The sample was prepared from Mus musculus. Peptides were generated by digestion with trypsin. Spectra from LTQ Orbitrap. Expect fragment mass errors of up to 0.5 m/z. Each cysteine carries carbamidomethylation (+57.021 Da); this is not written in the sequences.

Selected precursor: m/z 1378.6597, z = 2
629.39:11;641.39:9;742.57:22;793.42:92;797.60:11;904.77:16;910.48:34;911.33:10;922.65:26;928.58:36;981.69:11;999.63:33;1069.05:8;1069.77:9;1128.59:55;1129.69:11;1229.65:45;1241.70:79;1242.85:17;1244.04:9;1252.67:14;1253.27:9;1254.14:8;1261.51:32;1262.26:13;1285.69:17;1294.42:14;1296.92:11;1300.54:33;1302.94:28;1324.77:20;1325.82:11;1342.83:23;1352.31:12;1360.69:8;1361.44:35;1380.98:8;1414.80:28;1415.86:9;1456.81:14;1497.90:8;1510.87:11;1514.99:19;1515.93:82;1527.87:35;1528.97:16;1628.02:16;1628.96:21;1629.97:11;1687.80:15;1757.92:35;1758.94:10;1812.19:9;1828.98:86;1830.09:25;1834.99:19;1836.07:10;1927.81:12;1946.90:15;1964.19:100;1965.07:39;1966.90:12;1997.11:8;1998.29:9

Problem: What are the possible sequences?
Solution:
#1 AYHEQLSVAEITNACFEPANQMVK[+6.0201] (confidence 0.99)

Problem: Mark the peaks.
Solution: y7 at 793.42 | y8 at 922.65 | y9 at 1069.77 | y10 at 1229.65 | y11 at 1300.54 | y12 at 1414.80 | y13 at 1515.93 | y14 at 1628.96 | y15 at 1757.92 | y16 at 1828.98 | b5 at 629.39 | b6 at 742.57 | b8 at 928.58 | b9 at 999.63 | b10 at 1128.59 | b11 at 1241.70 | b12 at 1342.83 | b13 at 1456.81 | b14 at 1527.87 | b15 at 1687.80 | b16 at 1834.99 | b17 at 1964.19 | b23 2+ at 1302.94 | y13-H2O at 1497.90 | y18-H2O at 1997.11 | b8-H2O at 910.48 | b9-H2O at 981.69 | b12-H2O at 1324.77 | b14-NH3 at 1510.87 | b17-NH3 at 1946.90 | b8-H2O isotope at 911.33 | b10 isotope at 1129.69 | b11 isotope at 1242.85 | b12-H2O isotope at 1325.82 | y12 isotope at 1415.86 | b14 isotope at 1528.97 | y14 isotope at 1629.97 | y15 isotope at 1758.94 | y16 isotope at 1830.09 | b16 isotope at 1836.07 | b17 isotope at 1965.07 | y18-H2O isotope at 1998.29

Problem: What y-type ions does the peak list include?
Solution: y7, y8, y9, y10, y11, y12, y13, y14, y15 and y16.

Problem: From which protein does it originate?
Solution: Tubulin alpha-1A chain (Tuba1a, P68369), residues 281 to 304; the same sequence is also encoded elsewhere (other genes: 4).

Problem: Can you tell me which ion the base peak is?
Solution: m/z 1964.19 = b17; the first 17 residues (AYHEQLSVAEITNACFE), charge 1+.